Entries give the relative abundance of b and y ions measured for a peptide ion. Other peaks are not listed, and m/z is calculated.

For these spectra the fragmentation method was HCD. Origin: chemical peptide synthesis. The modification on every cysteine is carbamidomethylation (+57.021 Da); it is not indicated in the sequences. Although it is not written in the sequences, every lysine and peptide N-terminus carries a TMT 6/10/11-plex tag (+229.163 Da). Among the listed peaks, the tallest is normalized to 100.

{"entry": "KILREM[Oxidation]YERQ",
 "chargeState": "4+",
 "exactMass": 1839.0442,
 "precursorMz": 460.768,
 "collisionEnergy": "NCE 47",
 "masses": [350.76,294.22,407.30,303.18,595.28,323.90,432.22,366.92,147.08,587.43],
 "heights": [100,89,70,48,41,39,29,22,20,11],
 "annotation": ["b2^2","b1^2","b3^2","y2","y4","b4^3","y3","b5^3","y1","b1"]}

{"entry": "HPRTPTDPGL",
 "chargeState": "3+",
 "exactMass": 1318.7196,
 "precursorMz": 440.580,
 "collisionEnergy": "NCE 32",
 "masses": [517.78,594.82,132.10,286.18,367.23,566.31,460.27,189.12,310.70,361.22],
 "heights": [100,32,11,9,5,5,3,2,1,1],
 "annotation": ["b7^2","b9^2","y1","y3","b1","b8^2","b6^2","y2","b3^2","b4^2"]}

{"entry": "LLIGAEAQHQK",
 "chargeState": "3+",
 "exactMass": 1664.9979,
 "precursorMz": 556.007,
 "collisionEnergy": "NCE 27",
 "masses": [321.20,504.33,641.39,581.84,376.28,645.87,420.75,1025.62,826.52,897.56,697.48,569.42,385.23,626.44,662.38,456.34,549.30,605.84,343.25,769.45,485.27,520.79],
 "heights": [100,100,62,59,57,46,45,42,40,22,20,16,12,12,10,9,9,9,7,7,5,2],
 "annotation": ["y3^2","y2","y3","b9^2","y1","b10^2","y5^2","b8","b6","b7","b5","b3","y4^2","b4","y10^2","b2","y8^2","y9^2","b1","y4","y6^2","y7^2"]}

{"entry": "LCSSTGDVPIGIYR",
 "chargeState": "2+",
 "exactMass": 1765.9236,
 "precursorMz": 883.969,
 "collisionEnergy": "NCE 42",
 "masses": [175.12,817.49,950.45,343.25,718.42,503.28,1049.51,590.32,677.35,338.18,508.29,1424.68,621.37,778.40,835.42,989.54,1090.59,1177.62,1264.65],
 "heights": [100,53,51,36,19,13,11,10,8,7,6,4,2,2,2,2,2,2,2],
 "annotation": ["y1","y7","b7","b1","y6","b2","b8","b3","b4","y2","y4","y13","y5","b5","b6","y9","y10","y11","y12"]}

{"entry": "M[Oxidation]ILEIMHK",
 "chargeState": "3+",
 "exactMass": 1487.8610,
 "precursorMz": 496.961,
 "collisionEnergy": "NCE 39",
 "masses": [513.33,376.28,257.17,732.42,644.38,490.29,322.69,603.37,845.50,377.21,379.23,757.46,886.50,443.75,500.30,976.54,556.84],
 "heights": [100,96,87,42,36,28,22,13,12,11,6,6,3,2,2,2,1],
 "annotation": ["y2","y1","y2^2","b4","y3","b2","y3^2","b3","b5","b1","y4^2","y4","y5","y5^2","y6^2","b6","y7^2"]}

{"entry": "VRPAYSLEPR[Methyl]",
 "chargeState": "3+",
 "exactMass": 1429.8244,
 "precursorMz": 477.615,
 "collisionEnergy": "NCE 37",
 "masses": [286.19,573.33,189.13,452.27,508.81,615.35,243.17,528.31,329.24,415.23,778.41,946.50,903.52,327.22,408.75,485.34,849.45,1016.61,621.86],
 "heights": [100,40,20,15,14,13,7,7,5,5,5,4,3,2,2,2,2,2,1],
 "annotation": ["y2","b8^2","y1","b6^2","b7^2","y5","b2^2","y4","b1","y3","y6","y8","b6","b4^2","b5^2","b2","y7","b7","b9^2"]}